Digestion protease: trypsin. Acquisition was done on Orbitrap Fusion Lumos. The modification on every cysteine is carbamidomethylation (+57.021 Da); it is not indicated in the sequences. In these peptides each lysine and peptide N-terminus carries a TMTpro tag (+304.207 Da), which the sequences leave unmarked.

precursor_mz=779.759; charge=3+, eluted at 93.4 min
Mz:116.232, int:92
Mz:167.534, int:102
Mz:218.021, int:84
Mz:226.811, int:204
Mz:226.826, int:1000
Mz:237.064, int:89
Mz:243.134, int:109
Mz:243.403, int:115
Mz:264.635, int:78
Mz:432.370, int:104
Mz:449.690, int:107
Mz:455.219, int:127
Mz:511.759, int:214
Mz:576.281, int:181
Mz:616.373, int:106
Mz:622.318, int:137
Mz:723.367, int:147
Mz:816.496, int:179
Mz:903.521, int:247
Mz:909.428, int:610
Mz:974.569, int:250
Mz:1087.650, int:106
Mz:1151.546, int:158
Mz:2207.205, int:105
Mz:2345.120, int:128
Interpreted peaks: b6 = 909.428, y9 = 974.569, y8 = 903.521, y7 = 816.496, b8 = 1151.546, b4 = 723.367, b3 = 622.318, int EI = 243.134, y5 = 616.373, y10 = 1087.650
Plausible peptides:
1) DMATGEIEVLASSLTIINR (confidence 0.99)
Chemical formula: C94[13C]7H174N24[15N]2O34S
Theoretical neutral mass: 2336.2582 Da
Bond coverage: 9 of 18
Measured neutral mass: 2336.255 Da